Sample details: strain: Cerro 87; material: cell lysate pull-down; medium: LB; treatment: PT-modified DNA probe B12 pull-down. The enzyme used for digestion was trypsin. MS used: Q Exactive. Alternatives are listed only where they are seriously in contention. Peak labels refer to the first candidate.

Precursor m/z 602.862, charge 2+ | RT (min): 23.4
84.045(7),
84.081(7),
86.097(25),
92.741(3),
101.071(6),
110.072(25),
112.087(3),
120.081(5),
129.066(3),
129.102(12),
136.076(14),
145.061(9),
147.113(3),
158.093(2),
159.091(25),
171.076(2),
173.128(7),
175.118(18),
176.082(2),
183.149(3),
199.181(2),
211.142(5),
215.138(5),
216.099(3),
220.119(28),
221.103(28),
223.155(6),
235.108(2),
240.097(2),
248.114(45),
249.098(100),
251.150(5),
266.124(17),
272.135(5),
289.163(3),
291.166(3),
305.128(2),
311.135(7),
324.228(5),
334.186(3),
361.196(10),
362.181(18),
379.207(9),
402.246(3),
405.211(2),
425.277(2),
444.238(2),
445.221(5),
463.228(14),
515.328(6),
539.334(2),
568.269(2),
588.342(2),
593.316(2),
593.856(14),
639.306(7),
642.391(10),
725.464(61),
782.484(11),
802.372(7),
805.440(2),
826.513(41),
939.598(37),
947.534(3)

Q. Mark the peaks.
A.
- y_1, 175.118
- y_2, 289.163
- y_3, 402.246
- y_4, 515.328
- y_6, 725.464
- y_7, 826.513
- y_8, 939.598
- b_2, 266.124
- b_3, 379.207
- y_1-NH3, 158.093
- y_2-NH3, 272.135
- b_2-H2O, 248.114
- b_2-NH3, 249.098
- b_3-H2O, 361.196
- b_3-NH3, 362.181
- b_4-NH3, 463.228
- a_1, 101.071
- prec-H2O++, 593.856
- PI-CO internal, 183.149
- PI internal, 211.142
- IT internal, 215.138
- HI-CO internal, 223.155
- HI internal, 251.150
- PIL internal, 324.228
- ITPI internal, 425.277
- immonium Q-NH3, 84.045
- immonium L/I, 86.097
- immonium H, 110.072
- immonium R-NH3, 112.087

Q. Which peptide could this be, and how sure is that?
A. {"QHITPILINR": "99%"}

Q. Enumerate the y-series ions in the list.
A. y1, y2, y3, y4, y6, y7 and y8.

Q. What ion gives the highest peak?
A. Assignment for m/z 249.098: b_2-NH3, i.e. the first 2 residues (QH), charge 1+ after loss of ammonia.

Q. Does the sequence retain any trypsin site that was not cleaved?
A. No.

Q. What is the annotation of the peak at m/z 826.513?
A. The peak at m/z 826.513 belongs to y_7, i.e. the last 7 residues (TPILINR), charge 1+.